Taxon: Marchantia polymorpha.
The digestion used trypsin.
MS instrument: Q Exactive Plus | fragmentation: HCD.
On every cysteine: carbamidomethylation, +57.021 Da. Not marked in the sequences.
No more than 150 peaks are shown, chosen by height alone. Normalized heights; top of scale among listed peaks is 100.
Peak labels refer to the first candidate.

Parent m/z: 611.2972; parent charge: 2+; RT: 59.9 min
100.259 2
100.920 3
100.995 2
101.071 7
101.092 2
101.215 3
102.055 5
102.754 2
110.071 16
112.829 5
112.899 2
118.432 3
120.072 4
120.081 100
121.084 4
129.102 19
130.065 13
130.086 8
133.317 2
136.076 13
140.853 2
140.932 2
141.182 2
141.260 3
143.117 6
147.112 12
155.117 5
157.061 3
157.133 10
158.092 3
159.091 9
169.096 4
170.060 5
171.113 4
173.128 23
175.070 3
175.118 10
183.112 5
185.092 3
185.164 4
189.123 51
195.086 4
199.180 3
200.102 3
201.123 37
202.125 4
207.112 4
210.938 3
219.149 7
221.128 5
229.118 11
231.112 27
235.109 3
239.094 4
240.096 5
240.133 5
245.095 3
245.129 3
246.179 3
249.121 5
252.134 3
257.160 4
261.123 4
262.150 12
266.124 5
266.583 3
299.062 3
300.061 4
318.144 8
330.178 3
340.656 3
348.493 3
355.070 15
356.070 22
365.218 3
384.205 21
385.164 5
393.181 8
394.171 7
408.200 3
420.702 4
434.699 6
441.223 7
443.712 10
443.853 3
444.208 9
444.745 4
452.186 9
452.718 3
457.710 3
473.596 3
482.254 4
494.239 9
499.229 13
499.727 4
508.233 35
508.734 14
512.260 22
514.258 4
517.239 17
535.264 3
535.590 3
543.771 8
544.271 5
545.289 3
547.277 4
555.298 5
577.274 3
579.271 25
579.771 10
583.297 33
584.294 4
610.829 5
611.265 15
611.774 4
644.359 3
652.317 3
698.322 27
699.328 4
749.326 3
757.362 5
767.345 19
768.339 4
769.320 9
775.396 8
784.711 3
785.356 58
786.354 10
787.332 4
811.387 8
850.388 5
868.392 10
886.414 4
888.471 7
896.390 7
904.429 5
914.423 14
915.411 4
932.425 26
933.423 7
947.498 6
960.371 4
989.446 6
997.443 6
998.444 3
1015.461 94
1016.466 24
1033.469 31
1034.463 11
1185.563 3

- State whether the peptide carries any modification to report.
  Negative.

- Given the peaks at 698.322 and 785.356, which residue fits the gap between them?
  Gap 87.034: serine (S), residue mass 87.032.

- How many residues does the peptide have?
  Peptide length = 12 residues.

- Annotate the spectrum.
  y2 +VA: 189.123
b3 +FVH: 384.205
b4 +G: 441.223
b5 +A: 512.260
b6 +A: 583.297
b7 +D: 698.322
b8 +S: 785.356
b8(2+): 393.181
b9 +F: 932.425
b10 +T: 1033.469
b10(2+): 517.239
y2-H2O: 171.113
b8-H2O: 767.345
b9-H2O(2+): 457.710
b10-H2O: 1015.461
b10-H2O(2+): 508.233
a2: 219.149
a6: 555.298
a8: 757.362
a9: 904.429
internal-TV-CO: 173.128
internal-TV-H2O: 183.112
internal-HG: 195.086
internal-GAA: 200.102
internal-TV: 201.123
internal-SF-CO: 207.112
internal-FT-CO: 221.128
internal-FT-H2O: 231.112
internal-SF: 235.109
internal-FT: 249.121
internal-HGA: 266.124
immonium H: 110.071
immonium F: 120.081
immonium F M+1: 121.084
internal-TV M+1: 202.125
b10-H2O(2+) M+1: 508.734
b7 M+1: 699.328
b8 M+1: 786.354
b9 M+1: 933.423
b10-H2O M+1: 1016.466
b10 M+1: 1034.463

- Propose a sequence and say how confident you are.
  FVHGAADSFTVA (0.99)

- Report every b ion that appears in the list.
  b3, b4, b5, b6, b7, b8, b9 and b10.